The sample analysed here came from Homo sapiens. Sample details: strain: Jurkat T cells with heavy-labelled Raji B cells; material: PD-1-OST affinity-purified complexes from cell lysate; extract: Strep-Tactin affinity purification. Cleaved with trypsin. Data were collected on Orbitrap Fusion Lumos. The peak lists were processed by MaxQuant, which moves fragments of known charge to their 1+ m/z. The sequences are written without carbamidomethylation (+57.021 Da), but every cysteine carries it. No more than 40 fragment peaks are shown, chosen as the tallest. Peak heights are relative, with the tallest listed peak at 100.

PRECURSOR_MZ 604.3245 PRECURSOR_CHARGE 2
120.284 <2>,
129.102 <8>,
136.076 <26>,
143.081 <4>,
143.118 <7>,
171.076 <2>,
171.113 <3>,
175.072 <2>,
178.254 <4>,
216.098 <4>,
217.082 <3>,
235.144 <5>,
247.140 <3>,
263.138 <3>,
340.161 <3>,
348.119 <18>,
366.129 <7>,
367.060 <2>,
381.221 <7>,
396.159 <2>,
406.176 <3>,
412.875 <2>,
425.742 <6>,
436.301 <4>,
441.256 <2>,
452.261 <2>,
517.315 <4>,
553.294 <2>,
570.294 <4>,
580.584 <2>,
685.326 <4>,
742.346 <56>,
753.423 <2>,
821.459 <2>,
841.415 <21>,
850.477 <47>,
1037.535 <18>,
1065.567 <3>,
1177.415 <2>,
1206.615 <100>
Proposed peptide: AASQPTSLAPEK(+8.01)
Certainty: 75%
Other possibilities: another sequence or form, 25%
Observed mass: 1206.634 Da
Matched peaks: b2 at 143.081; b4-H2O at 340.161; y3 at 381.221; y8++ at 425.742; y4 at 452.261; y7 at 753.423; y8 at 850.477; y10 at 1065.567